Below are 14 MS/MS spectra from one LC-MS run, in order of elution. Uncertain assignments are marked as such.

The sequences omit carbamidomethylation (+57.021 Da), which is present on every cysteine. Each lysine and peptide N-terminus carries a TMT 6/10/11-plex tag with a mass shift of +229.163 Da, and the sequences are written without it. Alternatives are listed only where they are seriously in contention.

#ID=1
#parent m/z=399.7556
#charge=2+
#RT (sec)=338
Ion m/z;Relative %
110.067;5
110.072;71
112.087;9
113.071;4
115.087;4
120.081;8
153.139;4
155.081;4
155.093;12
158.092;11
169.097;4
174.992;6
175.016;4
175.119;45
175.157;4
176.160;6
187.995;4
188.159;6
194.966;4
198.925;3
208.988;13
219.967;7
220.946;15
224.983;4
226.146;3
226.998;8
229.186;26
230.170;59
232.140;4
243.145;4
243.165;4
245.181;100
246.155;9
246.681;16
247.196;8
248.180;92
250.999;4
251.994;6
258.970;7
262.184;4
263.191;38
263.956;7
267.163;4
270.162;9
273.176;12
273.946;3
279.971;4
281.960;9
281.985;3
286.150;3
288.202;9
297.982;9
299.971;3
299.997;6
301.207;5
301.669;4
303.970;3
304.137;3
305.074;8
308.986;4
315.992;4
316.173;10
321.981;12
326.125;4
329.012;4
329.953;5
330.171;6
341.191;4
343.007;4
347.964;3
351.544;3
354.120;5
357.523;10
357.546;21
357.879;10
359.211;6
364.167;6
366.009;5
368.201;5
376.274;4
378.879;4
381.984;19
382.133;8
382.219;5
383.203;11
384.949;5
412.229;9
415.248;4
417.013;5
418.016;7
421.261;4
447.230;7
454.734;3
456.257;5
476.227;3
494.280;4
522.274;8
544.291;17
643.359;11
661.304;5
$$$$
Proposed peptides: no reliable match

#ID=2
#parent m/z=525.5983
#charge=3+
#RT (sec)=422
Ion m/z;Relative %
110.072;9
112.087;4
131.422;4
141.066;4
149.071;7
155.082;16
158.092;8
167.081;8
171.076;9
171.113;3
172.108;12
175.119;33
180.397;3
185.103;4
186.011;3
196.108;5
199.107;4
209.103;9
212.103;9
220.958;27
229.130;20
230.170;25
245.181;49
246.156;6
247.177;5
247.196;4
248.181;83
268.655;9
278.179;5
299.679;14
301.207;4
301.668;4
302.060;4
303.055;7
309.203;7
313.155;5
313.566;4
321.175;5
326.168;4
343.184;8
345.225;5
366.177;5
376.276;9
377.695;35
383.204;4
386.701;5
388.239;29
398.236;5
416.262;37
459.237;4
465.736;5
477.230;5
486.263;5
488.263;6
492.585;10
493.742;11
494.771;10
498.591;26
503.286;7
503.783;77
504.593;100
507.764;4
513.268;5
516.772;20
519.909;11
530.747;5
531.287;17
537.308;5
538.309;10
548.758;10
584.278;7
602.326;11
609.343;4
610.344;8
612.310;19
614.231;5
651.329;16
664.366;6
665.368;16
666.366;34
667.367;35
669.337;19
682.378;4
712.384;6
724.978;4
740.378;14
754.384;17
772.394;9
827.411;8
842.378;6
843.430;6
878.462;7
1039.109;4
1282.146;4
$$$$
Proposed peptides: unknown

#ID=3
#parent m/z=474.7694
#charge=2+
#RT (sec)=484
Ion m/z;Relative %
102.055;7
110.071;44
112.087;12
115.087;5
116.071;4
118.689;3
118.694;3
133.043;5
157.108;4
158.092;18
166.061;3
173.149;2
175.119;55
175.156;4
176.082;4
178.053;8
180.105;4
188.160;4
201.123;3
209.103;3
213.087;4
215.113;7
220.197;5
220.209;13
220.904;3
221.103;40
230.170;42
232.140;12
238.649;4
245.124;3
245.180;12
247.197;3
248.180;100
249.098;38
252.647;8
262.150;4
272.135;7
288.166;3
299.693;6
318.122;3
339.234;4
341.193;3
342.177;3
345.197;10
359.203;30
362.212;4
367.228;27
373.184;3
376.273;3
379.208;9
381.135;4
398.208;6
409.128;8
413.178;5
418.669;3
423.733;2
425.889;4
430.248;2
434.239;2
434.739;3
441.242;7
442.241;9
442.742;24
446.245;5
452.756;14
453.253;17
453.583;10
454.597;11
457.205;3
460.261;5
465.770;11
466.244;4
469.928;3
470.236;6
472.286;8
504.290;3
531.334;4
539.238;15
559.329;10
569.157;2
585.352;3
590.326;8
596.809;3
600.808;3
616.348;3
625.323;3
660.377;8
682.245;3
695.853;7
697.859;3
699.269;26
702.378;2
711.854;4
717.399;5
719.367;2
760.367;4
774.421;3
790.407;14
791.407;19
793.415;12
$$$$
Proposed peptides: {"ETVTGGR": "moderate"}
Assigned peaks:
175.119  y1+
232.140  y2+
590.326  y6+
460.261  b2+
559.329  b3+
660.377  b4+
717.399  b5+
774.421  b6+
157.108  y1-H2O+
158.092  y1-NH3+
215.113  y2-NH3+
272.135  y3-NH3+
373.184  y4-NH3+
531.334  a3+
102.055  imm(E)
112.087  imm(R-NH3)
230.170  whole tag

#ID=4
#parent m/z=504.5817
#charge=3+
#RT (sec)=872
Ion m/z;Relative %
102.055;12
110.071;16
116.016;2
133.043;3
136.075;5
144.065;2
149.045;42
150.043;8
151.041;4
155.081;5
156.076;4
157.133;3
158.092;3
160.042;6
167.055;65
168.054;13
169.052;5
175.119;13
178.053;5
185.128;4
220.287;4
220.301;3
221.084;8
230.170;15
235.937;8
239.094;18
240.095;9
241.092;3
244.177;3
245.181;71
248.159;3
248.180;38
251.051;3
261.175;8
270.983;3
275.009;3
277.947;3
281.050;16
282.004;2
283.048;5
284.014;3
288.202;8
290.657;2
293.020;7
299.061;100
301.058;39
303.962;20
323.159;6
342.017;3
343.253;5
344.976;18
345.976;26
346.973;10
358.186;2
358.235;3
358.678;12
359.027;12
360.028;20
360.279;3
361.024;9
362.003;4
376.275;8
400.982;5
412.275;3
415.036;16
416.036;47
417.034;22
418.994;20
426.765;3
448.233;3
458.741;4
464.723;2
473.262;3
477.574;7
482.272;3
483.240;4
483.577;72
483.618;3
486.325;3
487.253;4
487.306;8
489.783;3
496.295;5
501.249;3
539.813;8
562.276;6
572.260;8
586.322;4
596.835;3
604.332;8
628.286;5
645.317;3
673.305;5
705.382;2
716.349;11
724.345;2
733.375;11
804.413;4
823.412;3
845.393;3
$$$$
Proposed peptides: unidentified

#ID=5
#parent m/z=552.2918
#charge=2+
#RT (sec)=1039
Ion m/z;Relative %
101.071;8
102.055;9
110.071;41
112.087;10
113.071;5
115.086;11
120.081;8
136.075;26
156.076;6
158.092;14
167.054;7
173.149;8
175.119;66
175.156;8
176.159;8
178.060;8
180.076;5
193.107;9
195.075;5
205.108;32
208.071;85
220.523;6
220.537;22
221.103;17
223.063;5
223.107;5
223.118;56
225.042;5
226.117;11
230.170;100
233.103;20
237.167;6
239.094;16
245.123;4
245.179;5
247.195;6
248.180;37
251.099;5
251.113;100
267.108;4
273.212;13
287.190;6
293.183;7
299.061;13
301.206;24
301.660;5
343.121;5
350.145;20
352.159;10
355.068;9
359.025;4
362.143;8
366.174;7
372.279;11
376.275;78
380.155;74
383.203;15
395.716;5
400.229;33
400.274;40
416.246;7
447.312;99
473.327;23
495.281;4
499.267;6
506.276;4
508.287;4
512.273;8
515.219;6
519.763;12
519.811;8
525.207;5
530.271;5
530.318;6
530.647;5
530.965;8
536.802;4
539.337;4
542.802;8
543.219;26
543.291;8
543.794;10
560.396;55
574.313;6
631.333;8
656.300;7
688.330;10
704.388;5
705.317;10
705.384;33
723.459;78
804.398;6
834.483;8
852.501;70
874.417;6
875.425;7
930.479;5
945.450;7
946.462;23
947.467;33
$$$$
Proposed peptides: {"WGTGPGGSR": "very weak"}
Assigned peaks:
175.119  y1+
530.271  y6+
688.330  y8+
416.246  b1+
574.313  b3+
631.333  b4+
158.092  y1-NH3+
245.123  y2-NH3+
543.291  p-H2O++
112.087  imm(R-NH3)
230.170  whole tag
543.794  p-H2O++ 13C

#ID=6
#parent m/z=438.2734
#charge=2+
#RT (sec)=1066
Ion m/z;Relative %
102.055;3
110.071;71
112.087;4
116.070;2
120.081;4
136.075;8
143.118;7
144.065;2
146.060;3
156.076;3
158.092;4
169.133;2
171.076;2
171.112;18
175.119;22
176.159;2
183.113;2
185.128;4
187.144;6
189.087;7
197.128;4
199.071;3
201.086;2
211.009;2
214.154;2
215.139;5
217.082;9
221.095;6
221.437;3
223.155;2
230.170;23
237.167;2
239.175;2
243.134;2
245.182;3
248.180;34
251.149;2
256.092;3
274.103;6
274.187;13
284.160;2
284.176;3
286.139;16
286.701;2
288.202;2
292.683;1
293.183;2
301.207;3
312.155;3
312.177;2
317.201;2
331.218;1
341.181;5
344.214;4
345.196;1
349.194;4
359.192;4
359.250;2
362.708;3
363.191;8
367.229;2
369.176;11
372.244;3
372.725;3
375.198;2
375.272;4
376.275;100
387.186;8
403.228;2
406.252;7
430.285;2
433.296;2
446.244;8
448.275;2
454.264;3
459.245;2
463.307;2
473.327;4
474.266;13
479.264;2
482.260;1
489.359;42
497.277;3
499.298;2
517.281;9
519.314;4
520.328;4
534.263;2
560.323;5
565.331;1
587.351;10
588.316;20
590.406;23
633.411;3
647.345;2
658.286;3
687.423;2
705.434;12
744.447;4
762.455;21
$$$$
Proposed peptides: no confident match

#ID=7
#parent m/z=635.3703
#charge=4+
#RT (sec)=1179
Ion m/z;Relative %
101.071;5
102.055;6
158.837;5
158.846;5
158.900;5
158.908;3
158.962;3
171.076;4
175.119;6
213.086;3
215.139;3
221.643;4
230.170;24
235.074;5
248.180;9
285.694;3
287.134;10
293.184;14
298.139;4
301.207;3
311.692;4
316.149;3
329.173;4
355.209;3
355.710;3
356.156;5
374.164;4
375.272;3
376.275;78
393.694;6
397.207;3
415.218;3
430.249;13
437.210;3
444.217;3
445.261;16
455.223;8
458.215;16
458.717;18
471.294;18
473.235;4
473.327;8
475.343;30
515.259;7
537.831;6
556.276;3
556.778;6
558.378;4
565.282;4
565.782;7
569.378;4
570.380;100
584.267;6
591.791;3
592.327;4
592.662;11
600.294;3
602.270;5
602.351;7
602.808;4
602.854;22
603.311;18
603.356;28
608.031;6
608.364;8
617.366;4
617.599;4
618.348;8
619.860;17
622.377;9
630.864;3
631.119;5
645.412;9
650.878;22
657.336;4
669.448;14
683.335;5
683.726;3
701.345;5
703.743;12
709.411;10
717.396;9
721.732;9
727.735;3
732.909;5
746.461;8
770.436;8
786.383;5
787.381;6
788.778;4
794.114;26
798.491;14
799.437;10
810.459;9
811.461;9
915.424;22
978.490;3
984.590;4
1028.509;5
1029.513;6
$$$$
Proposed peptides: {"AEPGKPAEPEKPEDK": "strong"}
PTMs: only the fixed ones
Assigned peaks:
376.275  y1+
717.396  y4+
537.831  y5++
602.351  y6++
650.878  y7++
799.437  y10++
703.743  y13+++
301.207  b1+
430.249  b2+
471.294  b5++
619.860  b8++
732.909  b10++
608.031  b11+++
721.732  b14+++
603.311  y3-NH3+
630.864  p-H2O++++
298.139  int. PAE
810.459  int. PEKPE
102.055  imm(E)
230.170  whole tag
608.364  b11+++ 13C
631.119  p-H2O++++ 13C

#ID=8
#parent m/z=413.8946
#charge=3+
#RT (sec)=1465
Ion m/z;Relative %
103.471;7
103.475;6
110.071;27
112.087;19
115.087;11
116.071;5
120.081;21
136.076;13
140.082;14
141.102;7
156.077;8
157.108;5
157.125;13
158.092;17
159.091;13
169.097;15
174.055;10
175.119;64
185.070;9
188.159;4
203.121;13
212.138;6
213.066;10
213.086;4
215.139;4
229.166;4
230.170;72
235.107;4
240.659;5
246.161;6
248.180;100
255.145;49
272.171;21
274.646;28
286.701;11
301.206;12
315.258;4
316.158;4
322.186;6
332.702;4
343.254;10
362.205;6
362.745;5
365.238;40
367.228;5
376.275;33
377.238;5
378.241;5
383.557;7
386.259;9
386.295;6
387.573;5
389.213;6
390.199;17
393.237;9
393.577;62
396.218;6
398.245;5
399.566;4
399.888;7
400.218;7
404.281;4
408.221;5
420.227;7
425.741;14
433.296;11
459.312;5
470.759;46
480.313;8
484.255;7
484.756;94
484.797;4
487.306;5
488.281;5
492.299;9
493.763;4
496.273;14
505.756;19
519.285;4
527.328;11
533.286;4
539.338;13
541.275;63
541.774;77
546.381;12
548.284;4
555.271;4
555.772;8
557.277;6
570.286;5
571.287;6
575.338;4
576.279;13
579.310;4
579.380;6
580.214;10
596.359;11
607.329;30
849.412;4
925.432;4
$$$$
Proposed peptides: not identified

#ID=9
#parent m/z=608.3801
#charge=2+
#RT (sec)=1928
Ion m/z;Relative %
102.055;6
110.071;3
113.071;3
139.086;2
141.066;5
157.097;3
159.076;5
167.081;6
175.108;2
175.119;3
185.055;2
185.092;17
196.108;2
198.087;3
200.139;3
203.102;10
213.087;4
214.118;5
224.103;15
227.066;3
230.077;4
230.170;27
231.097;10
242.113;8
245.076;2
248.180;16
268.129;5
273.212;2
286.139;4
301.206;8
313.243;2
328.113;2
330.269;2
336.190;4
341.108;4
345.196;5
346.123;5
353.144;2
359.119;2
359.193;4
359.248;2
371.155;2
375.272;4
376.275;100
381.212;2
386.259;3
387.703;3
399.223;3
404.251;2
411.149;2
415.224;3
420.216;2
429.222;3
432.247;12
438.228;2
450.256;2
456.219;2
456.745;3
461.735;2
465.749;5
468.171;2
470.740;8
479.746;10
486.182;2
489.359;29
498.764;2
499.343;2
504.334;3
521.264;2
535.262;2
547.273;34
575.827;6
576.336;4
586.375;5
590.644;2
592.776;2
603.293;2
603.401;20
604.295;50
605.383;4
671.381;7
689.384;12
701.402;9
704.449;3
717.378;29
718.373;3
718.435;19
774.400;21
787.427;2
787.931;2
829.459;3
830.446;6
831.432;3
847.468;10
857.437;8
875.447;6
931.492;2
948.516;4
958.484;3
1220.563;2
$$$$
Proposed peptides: no confident match

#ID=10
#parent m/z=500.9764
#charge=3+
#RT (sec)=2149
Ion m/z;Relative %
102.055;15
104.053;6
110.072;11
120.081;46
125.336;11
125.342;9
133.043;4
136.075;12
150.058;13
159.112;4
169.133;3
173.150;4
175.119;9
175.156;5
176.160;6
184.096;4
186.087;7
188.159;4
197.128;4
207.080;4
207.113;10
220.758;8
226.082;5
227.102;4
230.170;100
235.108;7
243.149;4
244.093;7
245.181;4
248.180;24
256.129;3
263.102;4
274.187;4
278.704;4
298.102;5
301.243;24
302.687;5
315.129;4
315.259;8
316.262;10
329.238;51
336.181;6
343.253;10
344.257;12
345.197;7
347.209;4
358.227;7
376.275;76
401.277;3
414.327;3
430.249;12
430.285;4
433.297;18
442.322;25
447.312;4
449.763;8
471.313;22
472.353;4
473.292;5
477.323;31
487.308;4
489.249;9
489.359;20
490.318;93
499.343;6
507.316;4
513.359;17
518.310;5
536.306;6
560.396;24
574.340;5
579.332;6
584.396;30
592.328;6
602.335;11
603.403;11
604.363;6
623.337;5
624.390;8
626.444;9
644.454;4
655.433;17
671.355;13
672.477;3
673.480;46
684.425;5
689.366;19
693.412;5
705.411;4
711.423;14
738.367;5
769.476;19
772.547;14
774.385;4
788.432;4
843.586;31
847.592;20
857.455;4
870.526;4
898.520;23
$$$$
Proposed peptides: {"VIAAANQDLK": "strong"}
PTMs: only the fixed ones
Assigned peaks:
376.275  y1+
489.359  y2+
245.181  y2++
329.238  b1+
442.322  b2+
513.359  b3+
584.396  b4+
655.433  b5+
769.476  b6+
301.243  a1+
414.327  a2+
230.170  whole tag

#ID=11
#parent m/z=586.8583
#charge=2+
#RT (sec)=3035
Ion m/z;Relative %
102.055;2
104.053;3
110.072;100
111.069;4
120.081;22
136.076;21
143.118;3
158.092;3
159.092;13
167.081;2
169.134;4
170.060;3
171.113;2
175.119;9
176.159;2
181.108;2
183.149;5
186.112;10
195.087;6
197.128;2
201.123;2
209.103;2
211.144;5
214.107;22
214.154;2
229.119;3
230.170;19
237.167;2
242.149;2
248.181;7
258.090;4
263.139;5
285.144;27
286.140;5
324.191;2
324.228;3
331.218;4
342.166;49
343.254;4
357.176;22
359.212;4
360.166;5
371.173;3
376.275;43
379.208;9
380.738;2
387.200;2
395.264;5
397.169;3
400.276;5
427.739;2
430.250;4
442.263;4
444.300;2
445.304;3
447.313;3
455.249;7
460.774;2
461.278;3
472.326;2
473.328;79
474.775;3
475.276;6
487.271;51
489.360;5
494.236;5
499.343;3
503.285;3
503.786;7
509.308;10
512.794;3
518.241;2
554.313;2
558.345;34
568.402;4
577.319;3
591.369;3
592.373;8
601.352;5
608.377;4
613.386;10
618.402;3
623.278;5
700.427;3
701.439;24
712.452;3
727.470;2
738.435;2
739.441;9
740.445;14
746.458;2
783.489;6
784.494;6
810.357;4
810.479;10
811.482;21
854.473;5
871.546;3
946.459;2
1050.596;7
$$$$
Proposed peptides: no confident match

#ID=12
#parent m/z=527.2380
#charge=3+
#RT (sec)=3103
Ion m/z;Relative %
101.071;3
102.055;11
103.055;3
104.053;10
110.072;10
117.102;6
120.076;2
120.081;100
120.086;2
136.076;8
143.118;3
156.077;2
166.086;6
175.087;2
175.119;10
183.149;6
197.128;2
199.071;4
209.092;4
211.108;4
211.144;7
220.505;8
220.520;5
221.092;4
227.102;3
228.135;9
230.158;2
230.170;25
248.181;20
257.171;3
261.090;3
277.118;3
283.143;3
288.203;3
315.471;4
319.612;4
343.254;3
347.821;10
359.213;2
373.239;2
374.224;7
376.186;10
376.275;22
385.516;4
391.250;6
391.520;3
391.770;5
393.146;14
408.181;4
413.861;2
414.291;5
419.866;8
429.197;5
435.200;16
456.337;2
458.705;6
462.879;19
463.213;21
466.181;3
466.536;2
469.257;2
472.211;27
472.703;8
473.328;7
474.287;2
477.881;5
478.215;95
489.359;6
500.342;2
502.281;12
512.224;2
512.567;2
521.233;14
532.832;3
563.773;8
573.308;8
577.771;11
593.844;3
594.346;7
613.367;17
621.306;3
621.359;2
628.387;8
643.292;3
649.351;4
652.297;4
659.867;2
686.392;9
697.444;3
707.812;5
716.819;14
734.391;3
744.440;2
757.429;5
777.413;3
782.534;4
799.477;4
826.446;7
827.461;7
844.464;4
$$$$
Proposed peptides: no confident match

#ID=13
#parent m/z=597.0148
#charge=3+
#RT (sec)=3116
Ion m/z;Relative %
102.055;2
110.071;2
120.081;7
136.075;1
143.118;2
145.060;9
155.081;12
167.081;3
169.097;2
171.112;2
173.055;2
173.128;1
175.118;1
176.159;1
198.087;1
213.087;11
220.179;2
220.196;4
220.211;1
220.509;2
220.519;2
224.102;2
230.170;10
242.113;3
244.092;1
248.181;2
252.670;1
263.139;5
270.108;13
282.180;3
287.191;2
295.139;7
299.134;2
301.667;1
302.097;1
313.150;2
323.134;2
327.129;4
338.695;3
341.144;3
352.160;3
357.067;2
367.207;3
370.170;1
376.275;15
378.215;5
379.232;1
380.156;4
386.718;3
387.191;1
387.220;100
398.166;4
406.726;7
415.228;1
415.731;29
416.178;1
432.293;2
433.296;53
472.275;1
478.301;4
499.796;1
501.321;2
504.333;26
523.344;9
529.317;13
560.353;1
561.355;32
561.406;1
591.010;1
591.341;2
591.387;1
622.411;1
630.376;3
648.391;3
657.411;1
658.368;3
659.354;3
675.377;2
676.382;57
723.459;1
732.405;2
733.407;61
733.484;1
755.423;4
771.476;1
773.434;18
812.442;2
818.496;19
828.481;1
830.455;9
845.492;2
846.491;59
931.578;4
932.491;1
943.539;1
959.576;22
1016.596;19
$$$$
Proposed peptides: not identified

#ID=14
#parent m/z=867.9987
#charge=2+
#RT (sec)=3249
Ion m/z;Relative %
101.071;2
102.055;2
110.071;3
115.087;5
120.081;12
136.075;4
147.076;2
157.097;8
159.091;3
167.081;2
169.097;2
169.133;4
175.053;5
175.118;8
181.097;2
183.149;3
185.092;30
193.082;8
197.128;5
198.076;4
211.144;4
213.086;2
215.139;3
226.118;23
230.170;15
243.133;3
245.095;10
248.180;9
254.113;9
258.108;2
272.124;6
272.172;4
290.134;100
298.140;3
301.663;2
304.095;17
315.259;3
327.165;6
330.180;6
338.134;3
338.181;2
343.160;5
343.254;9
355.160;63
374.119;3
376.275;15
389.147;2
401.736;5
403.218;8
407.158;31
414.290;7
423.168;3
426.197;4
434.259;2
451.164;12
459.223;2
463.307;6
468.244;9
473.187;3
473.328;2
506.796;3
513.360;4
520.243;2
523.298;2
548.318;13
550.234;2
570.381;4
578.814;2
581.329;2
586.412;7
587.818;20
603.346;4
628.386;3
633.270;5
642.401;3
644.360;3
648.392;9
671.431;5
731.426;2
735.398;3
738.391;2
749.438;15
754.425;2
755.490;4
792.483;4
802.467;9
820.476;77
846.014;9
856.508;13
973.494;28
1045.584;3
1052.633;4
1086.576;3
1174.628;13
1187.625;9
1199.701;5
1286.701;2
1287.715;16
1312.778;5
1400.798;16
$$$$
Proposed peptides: no peptide assigned

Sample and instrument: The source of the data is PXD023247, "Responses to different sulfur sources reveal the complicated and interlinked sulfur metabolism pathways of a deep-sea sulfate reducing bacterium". Taxon: Oceanidesulfovibrio marinus. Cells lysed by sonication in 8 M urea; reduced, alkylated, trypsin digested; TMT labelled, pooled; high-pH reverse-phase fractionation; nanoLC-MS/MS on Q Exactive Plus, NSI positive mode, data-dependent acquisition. Conditions of this sample: run type: fraction series; strain: CS1; material: cells. The proteins were cleaved with trypsin. The mass spectrometer used was Q Exactive Plus, with HCD as the fragmentation method.